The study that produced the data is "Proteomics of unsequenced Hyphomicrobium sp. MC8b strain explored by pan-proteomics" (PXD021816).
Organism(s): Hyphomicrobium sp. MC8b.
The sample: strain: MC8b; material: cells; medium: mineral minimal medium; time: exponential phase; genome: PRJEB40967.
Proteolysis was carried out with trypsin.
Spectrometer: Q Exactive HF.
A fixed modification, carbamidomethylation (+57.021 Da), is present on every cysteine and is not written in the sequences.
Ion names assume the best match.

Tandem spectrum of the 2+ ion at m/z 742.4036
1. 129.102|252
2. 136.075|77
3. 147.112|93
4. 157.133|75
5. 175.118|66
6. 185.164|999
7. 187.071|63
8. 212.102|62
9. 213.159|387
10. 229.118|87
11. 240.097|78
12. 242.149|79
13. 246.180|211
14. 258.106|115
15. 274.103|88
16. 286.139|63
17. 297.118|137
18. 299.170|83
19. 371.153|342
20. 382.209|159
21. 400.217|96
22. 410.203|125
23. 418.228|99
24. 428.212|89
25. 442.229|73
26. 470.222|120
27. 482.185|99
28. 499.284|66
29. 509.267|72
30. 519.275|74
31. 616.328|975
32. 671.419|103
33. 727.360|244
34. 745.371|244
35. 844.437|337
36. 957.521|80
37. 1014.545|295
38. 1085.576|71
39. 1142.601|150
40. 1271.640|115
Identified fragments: 147.11 (y1), 246.18 (y2), 418.23 (y4), 519.28 (y5), 616.33 (y6), 745.37 (y7), 844.44 (y8), 957.52 (y9), 1014.55 (y10), 1085.58 (y11), 1142.60 (y12), 1271.64 (y13), 213.16 (b2), 129.10 (y1-H2O), 400.22 (y4-H2O), 727.36 (y7-H2O), 509.27 (b6-H2O), 185.16 (a2), 187.07 (int. EG), 229.12 (int. VE), 240.10 (int. EGA-H2O), 242.15 (int. AGL), 258.11 (int. EGA), 274.10 (int. TGD), 286.14 (int. VEG), 299.17 (int. GAGL), 371.15 (int. PTGD), 470.22 (int. PTGDV)
What it could be:
#1 LVEGAGLVEPTGDVK, 0.99
Modified residues: none; Intensity explained: 84%; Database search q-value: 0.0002; Protein: NrtR DNA-binding winged helix domain-containing protein (HYPDE_28533, N0BA15); Location: 300-314